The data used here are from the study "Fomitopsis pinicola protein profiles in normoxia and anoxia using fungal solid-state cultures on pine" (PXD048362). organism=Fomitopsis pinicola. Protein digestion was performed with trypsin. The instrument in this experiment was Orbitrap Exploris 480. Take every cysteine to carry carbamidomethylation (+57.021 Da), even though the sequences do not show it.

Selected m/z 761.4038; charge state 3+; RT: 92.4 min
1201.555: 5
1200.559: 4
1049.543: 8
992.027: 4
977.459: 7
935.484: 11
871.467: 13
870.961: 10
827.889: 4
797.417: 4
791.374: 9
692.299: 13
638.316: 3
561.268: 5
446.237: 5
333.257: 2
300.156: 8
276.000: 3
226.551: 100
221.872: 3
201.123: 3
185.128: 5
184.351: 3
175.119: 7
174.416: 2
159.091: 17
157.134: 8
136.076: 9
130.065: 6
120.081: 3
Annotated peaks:
120.081 immonium F
157.134 a2
175.119 y1
185.128 b2
300.156 b3
870.961 y14²⁺
871.467 y14²⁺ iso1
935.484 y15²⁺
992.027 y16²⁺
1049.543 y17²⁺
Peptide matches:
1) ALDLEFSNRPLQIFSTFQR (0.90)
Mass error: +1.8 ppm
Matched intensity: 27%
Cleavages seen: 5 of 18